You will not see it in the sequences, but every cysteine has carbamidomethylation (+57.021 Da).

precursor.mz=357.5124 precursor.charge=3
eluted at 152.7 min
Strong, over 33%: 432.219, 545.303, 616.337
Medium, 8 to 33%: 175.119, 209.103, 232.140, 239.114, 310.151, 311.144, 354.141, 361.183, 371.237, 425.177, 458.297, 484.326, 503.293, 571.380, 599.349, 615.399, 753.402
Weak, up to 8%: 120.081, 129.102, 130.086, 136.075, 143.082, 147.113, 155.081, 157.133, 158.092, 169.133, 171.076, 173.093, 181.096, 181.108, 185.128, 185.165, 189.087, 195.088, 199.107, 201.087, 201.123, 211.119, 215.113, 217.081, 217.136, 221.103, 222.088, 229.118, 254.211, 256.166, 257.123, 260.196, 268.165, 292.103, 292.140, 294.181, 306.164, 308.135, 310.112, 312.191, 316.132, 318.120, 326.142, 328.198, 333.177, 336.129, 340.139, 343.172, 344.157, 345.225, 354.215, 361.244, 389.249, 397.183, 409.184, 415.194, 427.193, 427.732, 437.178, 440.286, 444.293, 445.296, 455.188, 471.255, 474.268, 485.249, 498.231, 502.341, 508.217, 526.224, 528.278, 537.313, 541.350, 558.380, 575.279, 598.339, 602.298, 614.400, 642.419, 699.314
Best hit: TDTHAIAEGR
Posterior probability: 99%
Modifications: none
Chemical formula: C43H71N15O17
Monoisotopic mass: 1069.5152 Da
Bond coverage: 8 of 9
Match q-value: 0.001
Protein's organism: Schaalia odontolytica
Order not shown by the fragments: T1-D2
Peak assignments: internal AI-CO 157.133; y1-NH3 158.092; internal AE-CO 173.093; y1 175.119; y3 2+ 181.096; internal HA-CO 181.108; internal AI 185.128; a2 189.087; internal AE 201.087; internal HA 209.103; internal TH-CO 211.119; y2-NH3 215.113; b2 217.081; internal TH-H2O 221.103; y2 232.140; internal TH 239.114; internal AIA 256.166; internal THA-H2O 292.140; internal THA 310.151; internal DTH-H2O 336.129; y3-H2O 343.172; y3-NH3 344.157; internal DTH 354.141; y3 361.183; y4-NH3 415.194; internal DTHA 425.177; a4 427.193; y8 2+ 427.732; y4 432.219; b4-H2O 437.178; b4 455.188; a5 498.231; b5-H2O 508.217; b5 526.224; y5-NH3 528.278; y5 545.303; y6 616.337; y7 753.402

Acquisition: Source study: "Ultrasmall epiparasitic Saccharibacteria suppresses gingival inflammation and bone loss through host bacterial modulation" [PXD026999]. The biological source of the sample is Schaalia odontolytica. Experimental condition: material: cell wall; medium: brain heart infusion (BHI) broth; time: 24 h growth; extract: mutanolysin-released cell wall proteins. Proteolysis was carried out with trypsin. Acquisition was done on Orbitrap Fusion.